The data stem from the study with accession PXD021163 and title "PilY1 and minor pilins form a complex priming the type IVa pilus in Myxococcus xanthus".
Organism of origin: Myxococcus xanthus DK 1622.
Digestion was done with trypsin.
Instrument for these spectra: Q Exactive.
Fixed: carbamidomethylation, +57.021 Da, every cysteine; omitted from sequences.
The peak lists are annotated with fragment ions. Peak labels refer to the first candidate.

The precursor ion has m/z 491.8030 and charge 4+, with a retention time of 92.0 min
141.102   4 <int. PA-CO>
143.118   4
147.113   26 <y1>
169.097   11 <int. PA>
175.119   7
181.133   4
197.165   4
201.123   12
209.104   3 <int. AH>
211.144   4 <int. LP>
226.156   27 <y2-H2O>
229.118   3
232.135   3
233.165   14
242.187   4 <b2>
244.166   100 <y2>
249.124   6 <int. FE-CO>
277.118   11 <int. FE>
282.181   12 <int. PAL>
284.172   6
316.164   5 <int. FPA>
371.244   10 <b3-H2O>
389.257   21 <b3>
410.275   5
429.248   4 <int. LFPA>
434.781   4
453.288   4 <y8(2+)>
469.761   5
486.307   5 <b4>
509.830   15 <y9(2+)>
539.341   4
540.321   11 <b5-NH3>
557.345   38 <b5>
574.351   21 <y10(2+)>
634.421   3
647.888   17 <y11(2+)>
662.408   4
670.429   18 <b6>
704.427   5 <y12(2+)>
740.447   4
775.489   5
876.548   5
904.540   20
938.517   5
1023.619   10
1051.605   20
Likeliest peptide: KLFPALFELARAHLLPK - near certain, 99%
PTMs: none; Molecular formula: C96H154N24O20; Theoretical neutral mass: 1963.1771 Da; Matched intensity: 71%; Bonds covered: 10 of 16; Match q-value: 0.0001; Neutral mass: 1963.183 Da